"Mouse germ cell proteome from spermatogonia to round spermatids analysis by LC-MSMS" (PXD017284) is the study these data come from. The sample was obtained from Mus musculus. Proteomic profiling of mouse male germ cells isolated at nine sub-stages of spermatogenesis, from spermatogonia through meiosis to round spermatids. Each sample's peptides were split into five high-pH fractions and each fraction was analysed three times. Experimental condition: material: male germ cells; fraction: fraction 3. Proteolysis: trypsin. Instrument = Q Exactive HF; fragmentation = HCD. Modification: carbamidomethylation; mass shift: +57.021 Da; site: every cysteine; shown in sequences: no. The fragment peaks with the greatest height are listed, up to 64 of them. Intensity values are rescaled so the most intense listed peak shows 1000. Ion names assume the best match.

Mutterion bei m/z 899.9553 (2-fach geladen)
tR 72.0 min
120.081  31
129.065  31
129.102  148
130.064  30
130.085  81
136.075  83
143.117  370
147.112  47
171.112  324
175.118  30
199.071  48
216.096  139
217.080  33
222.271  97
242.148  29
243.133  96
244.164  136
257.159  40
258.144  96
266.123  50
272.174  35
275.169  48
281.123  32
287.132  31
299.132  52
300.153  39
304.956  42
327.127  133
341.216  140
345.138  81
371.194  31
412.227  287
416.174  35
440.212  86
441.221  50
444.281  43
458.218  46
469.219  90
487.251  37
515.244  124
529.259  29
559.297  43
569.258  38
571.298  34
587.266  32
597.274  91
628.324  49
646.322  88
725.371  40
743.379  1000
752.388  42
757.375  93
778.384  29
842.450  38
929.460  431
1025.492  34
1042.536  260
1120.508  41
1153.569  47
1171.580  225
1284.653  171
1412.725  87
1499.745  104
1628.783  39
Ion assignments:
* 120.081 = immonium F
* 129.065 = int(GA)
* 129.102 = y1-H2O
* 130.085 = y1-NH3
* 143.117 = a2
* 147.112 = y1
* 171.112 = b2
* 199.071 = int(ES-H2O)
* 216.096 = int(SGA)
* 217.080 = int(ES)
* 242.148 = int(GAL)
* 243.133 = int(LE)
* 257.159 = y2-H2O
* 258.144 = y2-NH3
* 266.123 = int(HQ)
* 275.169 = y2
* 300.153 = b3
* 345.138 = int(ESGA)
* 412.227 = y3
* 469.219 = int(PSFH)
* 487.251 = a6
* 515.244 = b6
* 559.297 = y4
* 597.274 = int(PSFHQ)
* 628.324 = b7
* 646.322 = y5
* 725.371 = y6-H2O
* 743.379 = y6
* 757.375 = b8
* 929.460 = y7
* 1025.492 = y8-NH3
* 1042.536 = y8
* 1153.569 = b11
* 1171.580 = y9
* 1284.653 = y10
* 1412.725 = y12
* 1499.745 = y13
* 1628.783 = y14
Assignment: AVESGALELWPSFHQK (99%)
Error: -5.0 ppm; Explained intensity: 78%; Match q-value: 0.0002